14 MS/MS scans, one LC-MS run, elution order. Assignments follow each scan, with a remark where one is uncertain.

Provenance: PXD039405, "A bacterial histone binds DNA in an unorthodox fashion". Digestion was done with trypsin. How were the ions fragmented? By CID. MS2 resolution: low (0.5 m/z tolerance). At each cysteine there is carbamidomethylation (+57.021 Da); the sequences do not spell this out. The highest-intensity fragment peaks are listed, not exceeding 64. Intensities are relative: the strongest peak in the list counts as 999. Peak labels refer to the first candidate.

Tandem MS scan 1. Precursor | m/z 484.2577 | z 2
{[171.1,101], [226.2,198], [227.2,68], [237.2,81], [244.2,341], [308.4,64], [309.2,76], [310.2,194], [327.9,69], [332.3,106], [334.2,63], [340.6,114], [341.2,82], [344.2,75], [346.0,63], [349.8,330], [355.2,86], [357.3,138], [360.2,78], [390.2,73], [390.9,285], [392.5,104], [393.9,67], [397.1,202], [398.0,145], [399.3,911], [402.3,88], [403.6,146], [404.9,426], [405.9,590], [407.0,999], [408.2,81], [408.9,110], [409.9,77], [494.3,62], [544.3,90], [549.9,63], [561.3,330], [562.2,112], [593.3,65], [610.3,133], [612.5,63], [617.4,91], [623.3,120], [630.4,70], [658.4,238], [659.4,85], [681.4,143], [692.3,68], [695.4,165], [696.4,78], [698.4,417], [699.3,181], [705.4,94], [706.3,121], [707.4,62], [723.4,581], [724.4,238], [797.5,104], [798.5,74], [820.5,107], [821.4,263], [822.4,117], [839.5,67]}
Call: no confident match

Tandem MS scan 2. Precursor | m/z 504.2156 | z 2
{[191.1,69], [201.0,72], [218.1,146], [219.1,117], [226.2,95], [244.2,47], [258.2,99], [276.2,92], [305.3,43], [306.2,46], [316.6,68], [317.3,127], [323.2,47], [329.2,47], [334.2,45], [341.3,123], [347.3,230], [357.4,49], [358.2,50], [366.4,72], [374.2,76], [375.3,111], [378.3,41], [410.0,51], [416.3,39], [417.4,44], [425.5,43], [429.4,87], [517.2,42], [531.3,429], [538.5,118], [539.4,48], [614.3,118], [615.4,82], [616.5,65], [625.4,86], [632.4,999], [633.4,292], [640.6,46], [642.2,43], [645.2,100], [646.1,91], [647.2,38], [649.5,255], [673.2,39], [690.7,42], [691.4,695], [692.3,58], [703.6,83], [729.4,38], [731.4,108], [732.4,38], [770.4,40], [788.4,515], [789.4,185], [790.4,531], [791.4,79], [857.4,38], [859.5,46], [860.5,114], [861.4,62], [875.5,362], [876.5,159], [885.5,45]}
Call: no peptide assigned

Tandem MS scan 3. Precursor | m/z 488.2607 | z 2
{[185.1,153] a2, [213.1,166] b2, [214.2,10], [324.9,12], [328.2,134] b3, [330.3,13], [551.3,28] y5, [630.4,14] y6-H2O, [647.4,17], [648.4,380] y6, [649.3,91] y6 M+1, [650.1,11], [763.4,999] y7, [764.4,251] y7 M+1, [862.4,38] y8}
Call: IVDPPGSYK
Confidence: 0.90
Alternative assignments: -
Backbone bonds with an ion: 4 of 8
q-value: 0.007
Order not fixed by the main ion series: P5-K9

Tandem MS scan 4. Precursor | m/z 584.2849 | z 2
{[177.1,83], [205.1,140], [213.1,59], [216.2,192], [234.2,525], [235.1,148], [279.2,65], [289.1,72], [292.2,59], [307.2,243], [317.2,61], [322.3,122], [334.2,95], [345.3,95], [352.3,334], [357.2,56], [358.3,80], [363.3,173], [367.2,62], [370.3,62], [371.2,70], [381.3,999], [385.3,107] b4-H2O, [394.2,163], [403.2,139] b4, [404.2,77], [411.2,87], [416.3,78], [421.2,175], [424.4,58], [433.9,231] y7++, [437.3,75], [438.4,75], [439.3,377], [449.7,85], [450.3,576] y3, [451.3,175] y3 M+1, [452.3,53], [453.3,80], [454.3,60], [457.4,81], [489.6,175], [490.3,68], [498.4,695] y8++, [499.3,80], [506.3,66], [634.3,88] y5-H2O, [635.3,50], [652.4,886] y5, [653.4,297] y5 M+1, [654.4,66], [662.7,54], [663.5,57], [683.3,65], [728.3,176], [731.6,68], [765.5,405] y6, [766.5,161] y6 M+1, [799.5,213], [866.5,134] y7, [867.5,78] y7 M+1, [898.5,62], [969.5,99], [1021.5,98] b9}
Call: GDETLSDFRK
Confidence: 0.95
Alternative assignments: -
Backbone bonds with an ion: 6 of 9
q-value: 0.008
Protein match: Phosphoglycerate mutase (B9G79_12505, A0A1Z3NA52)
Position in protein: 81-90
Organism: Bdellovibrio bacteriovorus
Order not fixed by the main ion series: G1-D2, S6-D7, F8-R9

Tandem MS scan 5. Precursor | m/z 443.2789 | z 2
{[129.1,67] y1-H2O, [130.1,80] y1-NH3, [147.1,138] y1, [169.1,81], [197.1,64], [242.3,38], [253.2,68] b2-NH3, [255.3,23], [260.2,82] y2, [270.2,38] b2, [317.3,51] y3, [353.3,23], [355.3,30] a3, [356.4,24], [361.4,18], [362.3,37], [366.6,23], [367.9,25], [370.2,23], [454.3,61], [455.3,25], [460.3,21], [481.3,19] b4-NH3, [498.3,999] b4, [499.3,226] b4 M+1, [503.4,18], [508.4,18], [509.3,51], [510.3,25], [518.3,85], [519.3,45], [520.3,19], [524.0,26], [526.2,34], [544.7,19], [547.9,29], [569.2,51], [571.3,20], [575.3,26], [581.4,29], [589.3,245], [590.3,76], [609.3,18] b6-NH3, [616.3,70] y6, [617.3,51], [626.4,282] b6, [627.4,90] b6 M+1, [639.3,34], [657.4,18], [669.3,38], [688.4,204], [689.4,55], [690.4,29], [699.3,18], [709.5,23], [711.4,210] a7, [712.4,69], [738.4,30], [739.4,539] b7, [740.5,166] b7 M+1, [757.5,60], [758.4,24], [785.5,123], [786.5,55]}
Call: IRLDAGLK
Confidence: 0.90
Alternative assignments: -
Backbone bonds with an ion: 5 of 7
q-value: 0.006
Protein match: Uncharacterized protein (B9G79_05810, A0A1Z3N6P8)
Position in protein: 395-402
Organism: Bdellovibrio bacteriovorus
Order not fixed by the main ion series: I1-R2, L3-D4

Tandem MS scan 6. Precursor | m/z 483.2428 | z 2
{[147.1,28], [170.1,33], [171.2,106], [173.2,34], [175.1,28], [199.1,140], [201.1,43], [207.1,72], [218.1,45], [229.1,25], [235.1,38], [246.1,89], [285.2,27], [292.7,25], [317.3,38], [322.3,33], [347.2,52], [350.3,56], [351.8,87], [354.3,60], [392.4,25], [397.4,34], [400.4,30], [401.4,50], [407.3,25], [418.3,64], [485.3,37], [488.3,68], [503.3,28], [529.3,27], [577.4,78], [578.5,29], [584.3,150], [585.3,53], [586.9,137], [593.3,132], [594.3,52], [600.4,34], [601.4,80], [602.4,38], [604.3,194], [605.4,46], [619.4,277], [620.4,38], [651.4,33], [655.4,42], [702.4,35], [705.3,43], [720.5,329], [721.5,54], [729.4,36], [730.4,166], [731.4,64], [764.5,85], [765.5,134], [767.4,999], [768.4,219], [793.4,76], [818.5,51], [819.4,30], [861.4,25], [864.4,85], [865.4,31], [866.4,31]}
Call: not identified

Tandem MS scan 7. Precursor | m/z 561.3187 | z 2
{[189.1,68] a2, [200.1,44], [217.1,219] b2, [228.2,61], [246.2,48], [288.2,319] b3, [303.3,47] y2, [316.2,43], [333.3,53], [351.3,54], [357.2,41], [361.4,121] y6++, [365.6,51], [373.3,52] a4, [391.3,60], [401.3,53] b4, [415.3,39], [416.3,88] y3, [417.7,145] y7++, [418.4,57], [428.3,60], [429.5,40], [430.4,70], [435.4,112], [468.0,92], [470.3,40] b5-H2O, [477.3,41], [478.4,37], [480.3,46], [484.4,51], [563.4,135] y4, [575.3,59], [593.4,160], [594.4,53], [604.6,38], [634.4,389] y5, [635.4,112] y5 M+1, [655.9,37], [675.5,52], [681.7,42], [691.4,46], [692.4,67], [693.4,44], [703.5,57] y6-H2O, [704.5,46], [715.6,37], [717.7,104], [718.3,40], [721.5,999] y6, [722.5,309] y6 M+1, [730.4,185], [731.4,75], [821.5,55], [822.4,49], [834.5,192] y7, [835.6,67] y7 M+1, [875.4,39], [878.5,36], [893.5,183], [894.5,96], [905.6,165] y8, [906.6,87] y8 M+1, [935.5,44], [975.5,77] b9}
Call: SEALSAFLRK
Confidence: 0.99
Alternative assignments: -
Backbone bonds with an ion: 8 of 9
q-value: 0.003
Protein match: Protein translocase subunit SecA (secA, Q6MR29)
Position in protein: 444-453
Organism: Bdellovibrio bacteriovorus
Order not fixed by the main ion series: S1-E2

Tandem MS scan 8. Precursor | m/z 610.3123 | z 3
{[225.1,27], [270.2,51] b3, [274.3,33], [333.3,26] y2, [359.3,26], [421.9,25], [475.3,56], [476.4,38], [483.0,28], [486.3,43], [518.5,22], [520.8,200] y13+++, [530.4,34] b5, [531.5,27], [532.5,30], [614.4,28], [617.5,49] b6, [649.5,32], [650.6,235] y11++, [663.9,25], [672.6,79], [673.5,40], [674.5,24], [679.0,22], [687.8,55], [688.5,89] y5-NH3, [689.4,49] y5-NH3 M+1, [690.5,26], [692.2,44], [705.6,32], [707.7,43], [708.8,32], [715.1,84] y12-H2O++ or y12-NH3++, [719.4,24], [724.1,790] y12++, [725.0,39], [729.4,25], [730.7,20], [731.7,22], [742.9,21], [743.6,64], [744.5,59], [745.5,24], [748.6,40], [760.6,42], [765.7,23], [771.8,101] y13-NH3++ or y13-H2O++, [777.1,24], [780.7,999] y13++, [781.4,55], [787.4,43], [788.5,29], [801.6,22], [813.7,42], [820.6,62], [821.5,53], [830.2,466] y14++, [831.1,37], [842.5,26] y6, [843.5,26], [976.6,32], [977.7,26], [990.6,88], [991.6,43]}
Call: GLVIM(ox)SGTLVHQDEWK
Confidence: 0.90
Alternative assignments: -
Backbone bonds with an ion: 7 of 15
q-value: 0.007
Protein match: Serine esterase, putative (estA, Q6MIF3)
Position in protein: 143-158
Organism: Bdellovibrio bacteriovorus
Order not fixed by the main ion series: G1-L2, G7-V10, H11-E14, W15-K16

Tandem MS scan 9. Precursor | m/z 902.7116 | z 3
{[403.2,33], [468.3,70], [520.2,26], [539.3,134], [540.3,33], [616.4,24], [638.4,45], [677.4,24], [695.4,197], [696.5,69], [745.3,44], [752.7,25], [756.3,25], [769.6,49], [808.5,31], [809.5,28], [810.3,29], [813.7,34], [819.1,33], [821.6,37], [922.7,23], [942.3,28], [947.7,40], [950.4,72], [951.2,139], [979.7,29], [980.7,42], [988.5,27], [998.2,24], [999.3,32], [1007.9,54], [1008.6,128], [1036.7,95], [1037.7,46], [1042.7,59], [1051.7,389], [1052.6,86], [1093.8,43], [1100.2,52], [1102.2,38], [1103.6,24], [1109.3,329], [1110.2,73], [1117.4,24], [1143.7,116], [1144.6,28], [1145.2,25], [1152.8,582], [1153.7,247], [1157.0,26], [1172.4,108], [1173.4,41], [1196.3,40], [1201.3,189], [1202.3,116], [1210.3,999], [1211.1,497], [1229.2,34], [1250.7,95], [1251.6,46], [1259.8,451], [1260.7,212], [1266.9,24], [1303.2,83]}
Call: none found

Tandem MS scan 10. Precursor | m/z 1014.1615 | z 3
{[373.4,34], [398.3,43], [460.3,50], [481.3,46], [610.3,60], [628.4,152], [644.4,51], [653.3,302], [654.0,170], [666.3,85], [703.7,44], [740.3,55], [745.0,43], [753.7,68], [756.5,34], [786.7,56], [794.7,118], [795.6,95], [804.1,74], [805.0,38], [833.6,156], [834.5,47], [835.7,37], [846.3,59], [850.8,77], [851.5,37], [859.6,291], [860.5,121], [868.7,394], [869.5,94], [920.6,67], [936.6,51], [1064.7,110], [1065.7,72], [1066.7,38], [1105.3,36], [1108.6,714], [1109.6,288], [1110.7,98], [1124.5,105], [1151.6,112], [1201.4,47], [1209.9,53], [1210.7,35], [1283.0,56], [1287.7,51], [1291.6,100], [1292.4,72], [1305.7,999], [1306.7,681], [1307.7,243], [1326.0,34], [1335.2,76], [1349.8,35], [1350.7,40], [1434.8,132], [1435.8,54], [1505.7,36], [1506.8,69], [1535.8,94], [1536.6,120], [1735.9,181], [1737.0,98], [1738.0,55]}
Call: unidentified

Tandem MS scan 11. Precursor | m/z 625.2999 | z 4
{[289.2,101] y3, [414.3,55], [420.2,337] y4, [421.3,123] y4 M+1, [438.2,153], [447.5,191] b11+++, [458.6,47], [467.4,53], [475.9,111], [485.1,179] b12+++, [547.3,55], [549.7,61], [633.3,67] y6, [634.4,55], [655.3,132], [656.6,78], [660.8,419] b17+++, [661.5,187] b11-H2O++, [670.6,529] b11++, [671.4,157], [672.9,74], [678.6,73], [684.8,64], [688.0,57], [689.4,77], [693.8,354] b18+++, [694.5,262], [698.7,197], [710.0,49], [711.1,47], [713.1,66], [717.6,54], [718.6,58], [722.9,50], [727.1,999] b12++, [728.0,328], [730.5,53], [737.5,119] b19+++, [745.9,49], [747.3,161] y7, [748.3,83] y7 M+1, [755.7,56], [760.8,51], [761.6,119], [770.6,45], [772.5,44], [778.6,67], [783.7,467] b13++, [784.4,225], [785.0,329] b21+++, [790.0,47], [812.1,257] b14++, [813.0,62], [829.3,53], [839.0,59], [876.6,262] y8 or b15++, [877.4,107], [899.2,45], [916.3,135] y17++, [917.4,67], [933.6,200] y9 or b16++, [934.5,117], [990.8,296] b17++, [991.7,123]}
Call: MDNFCHIAHNVIIGENNVMAAK
Confidence: 0.98
Alternative assignments: -
Backbone bonds with an ion: 11 of 21
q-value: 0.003
Protein match: UDP-3-O-acylglucosamine N-acyltransferase (lpxD, Q6MPA8)
Position in protein: 245-266
Organism: Bdellovibrio bacteriovorus
Order not fixed by the main ion series: M1-C5, H6-V11

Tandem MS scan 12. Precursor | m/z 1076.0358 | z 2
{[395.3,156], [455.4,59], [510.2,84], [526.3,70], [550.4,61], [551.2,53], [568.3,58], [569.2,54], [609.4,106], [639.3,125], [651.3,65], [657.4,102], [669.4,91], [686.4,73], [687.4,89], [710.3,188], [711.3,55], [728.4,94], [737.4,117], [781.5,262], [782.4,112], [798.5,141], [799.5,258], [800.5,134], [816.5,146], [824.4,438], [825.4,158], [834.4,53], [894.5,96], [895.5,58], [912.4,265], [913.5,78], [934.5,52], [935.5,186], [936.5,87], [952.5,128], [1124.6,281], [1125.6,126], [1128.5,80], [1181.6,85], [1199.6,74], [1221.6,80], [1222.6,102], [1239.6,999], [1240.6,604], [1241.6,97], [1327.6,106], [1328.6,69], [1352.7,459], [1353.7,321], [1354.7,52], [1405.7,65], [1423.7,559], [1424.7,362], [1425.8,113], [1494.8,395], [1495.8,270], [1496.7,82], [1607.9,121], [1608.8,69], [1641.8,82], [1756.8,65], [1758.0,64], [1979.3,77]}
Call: unidentified

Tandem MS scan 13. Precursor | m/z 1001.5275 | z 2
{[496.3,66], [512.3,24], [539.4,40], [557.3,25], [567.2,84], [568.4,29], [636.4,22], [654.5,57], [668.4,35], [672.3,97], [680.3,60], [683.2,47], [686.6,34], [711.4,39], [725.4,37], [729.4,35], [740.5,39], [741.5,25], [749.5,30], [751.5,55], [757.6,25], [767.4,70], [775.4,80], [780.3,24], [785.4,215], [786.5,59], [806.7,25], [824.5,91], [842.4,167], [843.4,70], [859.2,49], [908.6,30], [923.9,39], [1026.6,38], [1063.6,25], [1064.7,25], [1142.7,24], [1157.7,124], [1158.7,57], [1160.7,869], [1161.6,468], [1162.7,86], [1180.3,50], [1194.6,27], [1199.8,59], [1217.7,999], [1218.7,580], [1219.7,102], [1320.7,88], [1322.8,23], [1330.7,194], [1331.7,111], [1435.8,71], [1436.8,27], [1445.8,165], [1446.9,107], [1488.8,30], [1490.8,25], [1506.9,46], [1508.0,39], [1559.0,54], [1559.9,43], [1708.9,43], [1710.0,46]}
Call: unknown

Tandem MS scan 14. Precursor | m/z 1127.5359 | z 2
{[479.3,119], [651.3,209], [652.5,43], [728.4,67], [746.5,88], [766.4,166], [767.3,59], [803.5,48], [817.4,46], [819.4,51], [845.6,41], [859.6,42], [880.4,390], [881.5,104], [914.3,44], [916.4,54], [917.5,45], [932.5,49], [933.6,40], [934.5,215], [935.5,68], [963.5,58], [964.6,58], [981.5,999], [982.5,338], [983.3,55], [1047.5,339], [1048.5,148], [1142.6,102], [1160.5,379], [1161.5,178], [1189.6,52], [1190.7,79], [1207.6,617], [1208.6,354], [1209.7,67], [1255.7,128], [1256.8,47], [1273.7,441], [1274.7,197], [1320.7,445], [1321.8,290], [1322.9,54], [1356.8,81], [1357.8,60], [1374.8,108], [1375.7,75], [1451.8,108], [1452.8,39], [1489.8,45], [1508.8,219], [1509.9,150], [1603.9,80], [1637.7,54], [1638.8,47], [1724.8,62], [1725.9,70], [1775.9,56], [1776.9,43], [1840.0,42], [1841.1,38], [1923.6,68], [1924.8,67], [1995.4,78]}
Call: not identified